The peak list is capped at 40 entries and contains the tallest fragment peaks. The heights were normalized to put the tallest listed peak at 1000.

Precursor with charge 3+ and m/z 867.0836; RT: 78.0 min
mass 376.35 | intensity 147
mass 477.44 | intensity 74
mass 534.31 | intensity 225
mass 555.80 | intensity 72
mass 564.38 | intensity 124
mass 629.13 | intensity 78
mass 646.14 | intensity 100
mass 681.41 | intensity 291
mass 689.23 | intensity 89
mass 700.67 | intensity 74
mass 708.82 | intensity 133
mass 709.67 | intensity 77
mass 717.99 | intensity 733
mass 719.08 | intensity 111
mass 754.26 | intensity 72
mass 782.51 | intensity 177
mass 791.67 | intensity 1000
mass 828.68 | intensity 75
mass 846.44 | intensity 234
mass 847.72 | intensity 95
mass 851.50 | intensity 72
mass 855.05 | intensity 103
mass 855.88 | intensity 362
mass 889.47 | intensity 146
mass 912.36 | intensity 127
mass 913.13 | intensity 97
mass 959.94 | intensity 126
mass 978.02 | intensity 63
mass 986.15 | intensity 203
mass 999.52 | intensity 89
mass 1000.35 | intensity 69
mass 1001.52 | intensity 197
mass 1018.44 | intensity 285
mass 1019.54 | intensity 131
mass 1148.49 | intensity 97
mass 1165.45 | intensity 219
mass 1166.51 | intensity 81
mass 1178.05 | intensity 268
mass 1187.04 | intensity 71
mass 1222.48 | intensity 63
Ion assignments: 376.35 (y1 +K[TMT6plex]) | 477.44 (y2 +T) | 534.31 (y3 +G) | 681.41 (y4 +F) | 999.52 (y7 +GNM[Oxidation]) | 564.38 (y8²⁺ +Q) | 689.23 (y10²⁺ +SY) | 717.99 (y11²⁺ +G) | 791.67 (y12²⁺ +F) | 855.88 (y13²⁺ +E) | 912.36 (y14²⁺ +L) | 986.15 (y15²⁺ +F) | 1187.04 (y19²⁺) | 629.13 (b6) | 889.47 (b8 +FL) | 1018.44 (b9 +E) | 1165.45 (b10 +F) | 1222.48 (b11 +G) | 959.94 (b17²⁺) | 708.82 (y11-H2O²⁺) | 782.51 (y12-H2O²⁺) | 1001.52 (b9-NH3) | 1148.49 (b10-NH3) | 646.14 (y9²⁺ or b12-H2O²⁺) | 1000.35 (y7 13C) | 1019.54 (b9 13C) | 1166.51 (b10 13C)
Match: NISANEFLEFGSYQGNM[Oxidation]FGTK[TMT6plex]
Posterior probability: 99%
Close rivals: none in contention
Mods: oxidation on M17 and a TMT 6/10/11-plex tag on K21
Monoisotopic mass: 2598.2263 Da
Precursor error: +1.0 ppm
Matched intensity: 79%

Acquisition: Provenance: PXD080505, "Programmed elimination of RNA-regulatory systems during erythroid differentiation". Species listed for the study: Homo sapiens and Mus musculus. Sample details: material: sorted blood reticulocytes; method: TMT multiplexed, SPS-MS3 with FAIMS; fraction: BPRP fraction 07. Proteins were digested with trypsin. Peptide fragmentation: CID. The fragment scans are low resolution (about ±0.5 m/z).